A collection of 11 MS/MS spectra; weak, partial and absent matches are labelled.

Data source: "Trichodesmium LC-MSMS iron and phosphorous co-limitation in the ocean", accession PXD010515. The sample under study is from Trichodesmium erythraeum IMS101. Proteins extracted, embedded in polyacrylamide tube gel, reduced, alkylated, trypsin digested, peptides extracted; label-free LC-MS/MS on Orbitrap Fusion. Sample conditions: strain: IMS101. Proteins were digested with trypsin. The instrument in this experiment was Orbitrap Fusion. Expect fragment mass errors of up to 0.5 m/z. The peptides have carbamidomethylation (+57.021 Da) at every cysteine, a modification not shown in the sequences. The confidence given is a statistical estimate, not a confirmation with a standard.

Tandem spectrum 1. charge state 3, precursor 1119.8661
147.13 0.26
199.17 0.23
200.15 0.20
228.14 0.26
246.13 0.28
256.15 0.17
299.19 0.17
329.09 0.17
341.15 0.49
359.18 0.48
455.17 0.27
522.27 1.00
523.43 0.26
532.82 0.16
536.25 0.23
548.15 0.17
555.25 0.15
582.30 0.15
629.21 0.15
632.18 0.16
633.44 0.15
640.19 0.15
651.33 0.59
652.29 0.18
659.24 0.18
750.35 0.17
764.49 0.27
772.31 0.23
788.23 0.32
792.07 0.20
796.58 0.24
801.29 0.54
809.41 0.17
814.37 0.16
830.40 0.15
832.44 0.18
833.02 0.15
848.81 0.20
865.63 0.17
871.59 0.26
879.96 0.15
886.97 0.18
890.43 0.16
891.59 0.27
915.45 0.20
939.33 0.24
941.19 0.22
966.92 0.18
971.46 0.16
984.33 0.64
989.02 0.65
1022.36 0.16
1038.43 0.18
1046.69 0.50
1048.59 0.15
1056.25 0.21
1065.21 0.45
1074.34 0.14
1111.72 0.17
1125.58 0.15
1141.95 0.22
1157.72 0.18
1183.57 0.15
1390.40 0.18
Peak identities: no assignments
Putative peptide: unassigned
Observed mass: 3356.576 Da

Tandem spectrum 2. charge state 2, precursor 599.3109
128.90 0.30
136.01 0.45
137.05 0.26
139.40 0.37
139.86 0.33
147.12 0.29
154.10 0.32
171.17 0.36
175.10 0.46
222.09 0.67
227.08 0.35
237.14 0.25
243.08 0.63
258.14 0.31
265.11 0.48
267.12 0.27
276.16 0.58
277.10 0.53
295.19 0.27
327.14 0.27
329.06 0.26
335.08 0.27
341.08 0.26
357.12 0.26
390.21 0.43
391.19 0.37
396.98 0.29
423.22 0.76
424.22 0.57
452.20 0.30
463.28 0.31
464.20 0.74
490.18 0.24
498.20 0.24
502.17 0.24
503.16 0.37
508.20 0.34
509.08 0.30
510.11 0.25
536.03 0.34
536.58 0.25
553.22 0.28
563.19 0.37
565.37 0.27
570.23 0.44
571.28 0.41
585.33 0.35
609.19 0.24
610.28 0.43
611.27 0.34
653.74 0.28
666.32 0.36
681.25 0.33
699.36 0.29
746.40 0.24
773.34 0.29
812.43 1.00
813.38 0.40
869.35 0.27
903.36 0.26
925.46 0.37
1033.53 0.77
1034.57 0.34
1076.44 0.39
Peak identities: no assignments
Putative peptide: unassigned
Observed mass: 1196.607 Da

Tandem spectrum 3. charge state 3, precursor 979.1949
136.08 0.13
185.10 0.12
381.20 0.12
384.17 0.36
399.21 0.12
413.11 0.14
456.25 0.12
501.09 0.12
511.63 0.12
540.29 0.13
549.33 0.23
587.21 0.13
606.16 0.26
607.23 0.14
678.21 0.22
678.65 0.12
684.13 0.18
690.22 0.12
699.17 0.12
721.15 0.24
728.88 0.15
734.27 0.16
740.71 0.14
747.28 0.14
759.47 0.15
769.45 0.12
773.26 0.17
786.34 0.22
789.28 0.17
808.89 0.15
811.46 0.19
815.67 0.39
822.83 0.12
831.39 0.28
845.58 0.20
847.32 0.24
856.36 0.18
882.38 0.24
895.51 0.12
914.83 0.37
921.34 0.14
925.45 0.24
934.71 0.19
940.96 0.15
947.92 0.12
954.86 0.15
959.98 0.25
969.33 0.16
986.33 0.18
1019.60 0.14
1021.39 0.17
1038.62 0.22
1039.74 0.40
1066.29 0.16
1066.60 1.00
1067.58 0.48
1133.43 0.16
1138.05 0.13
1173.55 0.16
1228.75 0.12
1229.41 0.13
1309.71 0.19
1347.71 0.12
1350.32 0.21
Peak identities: no assignments
Putative peptide: unknown
Observed mass: 2934.563 Da

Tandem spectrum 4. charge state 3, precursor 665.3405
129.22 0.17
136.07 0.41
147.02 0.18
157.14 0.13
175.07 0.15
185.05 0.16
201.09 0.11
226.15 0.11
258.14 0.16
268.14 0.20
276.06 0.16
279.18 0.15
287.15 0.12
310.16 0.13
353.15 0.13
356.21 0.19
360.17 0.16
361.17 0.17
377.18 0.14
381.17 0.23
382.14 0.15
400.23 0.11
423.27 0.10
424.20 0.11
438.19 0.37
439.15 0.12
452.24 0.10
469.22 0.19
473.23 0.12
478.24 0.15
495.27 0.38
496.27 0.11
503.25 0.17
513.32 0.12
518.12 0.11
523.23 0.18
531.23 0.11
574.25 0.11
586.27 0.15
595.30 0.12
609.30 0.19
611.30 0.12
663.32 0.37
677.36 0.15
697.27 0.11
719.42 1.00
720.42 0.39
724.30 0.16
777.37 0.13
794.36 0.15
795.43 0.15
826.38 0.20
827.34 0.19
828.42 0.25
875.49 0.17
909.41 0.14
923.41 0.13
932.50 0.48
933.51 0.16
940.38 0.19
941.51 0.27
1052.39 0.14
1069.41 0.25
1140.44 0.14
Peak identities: no assignments
Putative peptide: unassigned
Observed mass: 1993.000 Da

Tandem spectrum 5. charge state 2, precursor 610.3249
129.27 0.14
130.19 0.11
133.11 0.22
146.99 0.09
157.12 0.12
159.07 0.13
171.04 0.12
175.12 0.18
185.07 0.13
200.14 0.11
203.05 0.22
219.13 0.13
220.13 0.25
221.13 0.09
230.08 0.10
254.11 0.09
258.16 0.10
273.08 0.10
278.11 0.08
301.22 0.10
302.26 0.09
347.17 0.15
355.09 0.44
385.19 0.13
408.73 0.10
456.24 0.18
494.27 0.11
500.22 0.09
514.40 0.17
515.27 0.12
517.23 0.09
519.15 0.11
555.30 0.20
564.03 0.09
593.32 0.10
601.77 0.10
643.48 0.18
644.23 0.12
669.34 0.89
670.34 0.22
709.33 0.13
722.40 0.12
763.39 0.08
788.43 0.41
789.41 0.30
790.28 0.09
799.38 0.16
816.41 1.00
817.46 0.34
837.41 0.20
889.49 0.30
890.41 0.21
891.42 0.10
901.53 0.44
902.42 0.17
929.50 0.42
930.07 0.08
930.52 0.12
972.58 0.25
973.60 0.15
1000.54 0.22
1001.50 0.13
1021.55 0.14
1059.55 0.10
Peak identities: no assignments
Putative peptide: none found
Observed mass: 1218.635 Da

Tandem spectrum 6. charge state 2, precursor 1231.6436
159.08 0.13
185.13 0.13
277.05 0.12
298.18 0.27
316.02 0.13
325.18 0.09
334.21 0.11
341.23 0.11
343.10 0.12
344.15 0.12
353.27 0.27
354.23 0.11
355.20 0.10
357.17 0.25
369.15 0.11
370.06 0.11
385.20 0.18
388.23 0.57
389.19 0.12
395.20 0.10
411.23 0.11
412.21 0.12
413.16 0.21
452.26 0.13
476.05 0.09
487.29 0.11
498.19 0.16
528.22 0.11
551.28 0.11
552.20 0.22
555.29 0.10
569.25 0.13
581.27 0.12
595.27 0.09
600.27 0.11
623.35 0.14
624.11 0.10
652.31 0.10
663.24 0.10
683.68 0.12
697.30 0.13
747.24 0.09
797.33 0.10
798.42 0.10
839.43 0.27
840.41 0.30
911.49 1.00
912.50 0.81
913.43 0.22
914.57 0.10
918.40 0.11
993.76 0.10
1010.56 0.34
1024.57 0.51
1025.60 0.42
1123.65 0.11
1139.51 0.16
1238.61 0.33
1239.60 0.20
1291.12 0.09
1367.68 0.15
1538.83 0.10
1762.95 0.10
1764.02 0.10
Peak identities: 159.08: Imm-W, 316.02: a3+, 344.15: b3+, 388.23: y4+, 389.19: y4+ isotope, 413.16: b4-H2O+, 487.29: y5+, 600.27: y6+, 839.43: y9+, 1024.57: b8+
Putative peptide: EITSFWYPTWLAQPAALVPGSK
How sure: 60%
Observed mass: 2461.273 Da

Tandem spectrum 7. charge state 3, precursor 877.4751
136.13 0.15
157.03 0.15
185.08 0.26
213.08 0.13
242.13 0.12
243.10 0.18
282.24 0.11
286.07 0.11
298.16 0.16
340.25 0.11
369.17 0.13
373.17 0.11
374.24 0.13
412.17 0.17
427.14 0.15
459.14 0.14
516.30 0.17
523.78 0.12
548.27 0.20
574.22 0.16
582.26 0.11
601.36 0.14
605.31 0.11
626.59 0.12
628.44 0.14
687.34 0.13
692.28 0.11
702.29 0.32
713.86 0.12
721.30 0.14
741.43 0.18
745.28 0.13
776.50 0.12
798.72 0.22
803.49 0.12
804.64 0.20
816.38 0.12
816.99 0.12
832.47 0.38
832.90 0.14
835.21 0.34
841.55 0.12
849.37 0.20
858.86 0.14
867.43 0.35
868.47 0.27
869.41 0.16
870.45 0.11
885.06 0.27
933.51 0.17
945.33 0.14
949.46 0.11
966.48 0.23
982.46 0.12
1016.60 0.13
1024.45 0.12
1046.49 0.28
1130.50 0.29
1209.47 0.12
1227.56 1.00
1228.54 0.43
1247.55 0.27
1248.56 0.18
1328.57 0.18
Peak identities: no assignments
Putative peptide: unidentified
Observed mass: 2629.403 Da

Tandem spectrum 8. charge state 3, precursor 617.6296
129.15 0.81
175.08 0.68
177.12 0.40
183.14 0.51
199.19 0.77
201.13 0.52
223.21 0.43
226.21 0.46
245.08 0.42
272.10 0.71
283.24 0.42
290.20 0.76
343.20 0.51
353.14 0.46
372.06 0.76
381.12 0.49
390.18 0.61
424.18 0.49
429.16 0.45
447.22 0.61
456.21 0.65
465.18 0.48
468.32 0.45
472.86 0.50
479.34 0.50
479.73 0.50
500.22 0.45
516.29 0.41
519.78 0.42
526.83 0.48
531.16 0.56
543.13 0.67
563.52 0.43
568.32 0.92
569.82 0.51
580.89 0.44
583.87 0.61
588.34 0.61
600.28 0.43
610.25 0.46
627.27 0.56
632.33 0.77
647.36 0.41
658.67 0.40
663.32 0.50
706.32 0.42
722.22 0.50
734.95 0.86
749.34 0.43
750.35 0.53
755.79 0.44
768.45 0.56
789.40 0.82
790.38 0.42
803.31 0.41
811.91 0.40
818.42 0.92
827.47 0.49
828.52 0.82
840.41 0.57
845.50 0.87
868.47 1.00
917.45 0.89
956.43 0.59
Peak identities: no assignments
Putative peptide: no peptide assigned
Observed mass: 1849.867 Da

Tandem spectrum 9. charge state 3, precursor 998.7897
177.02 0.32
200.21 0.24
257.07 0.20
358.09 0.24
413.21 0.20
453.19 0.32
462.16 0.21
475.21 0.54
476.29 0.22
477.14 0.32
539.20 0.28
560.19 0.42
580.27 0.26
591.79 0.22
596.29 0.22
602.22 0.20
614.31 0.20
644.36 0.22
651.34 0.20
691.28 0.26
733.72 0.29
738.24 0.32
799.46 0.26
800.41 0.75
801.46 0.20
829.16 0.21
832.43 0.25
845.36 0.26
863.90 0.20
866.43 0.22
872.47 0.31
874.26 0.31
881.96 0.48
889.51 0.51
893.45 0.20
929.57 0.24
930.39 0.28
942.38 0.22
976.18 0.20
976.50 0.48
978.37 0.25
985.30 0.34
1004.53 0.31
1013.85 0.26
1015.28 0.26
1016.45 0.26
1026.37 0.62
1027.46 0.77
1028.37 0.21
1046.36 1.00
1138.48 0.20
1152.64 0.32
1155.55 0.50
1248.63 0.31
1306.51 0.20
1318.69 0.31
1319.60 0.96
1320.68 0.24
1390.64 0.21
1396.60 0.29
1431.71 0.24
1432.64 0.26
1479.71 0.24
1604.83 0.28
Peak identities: no assignments
Putative peptide: unknown
Observed mass: 2993.347 Da

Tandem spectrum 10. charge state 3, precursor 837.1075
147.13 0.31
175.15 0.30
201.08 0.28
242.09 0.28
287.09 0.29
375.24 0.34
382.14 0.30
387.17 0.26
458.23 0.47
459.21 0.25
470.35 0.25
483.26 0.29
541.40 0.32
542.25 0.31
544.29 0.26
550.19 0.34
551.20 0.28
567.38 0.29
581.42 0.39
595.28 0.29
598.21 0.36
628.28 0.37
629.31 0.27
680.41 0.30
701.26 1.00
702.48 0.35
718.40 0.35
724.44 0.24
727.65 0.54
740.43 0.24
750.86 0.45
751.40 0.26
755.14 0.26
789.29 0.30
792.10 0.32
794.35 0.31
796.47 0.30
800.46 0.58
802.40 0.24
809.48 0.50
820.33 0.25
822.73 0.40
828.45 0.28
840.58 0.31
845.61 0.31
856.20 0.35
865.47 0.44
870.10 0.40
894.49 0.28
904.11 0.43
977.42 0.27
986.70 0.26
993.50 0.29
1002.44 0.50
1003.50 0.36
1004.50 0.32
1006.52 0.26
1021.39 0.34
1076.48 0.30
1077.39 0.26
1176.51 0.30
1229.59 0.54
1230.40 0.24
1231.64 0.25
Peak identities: no assignments
Putative peptide: not identified
Observed mass: 2508.301 Da

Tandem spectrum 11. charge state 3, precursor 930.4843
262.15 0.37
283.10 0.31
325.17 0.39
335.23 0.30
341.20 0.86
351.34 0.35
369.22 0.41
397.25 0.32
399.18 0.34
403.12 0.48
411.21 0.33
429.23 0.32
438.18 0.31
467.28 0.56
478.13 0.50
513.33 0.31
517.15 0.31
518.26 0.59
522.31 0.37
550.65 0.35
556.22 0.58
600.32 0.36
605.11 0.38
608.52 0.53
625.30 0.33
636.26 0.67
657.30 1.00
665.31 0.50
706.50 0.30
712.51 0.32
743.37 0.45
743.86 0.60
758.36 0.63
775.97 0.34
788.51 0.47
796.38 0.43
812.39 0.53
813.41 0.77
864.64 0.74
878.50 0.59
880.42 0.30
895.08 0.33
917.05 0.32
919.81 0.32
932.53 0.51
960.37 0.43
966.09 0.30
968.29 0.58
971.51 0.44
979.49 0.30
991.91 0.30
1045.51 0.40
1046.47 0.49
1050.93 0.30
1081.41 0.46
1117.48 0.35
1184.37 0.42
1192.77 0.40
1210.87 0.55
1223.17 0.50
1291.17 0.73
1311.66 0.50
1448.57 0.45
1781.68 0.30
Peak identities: no assignments
Putative peptide: no peptide assigned
Observed mass: 2788.431 Da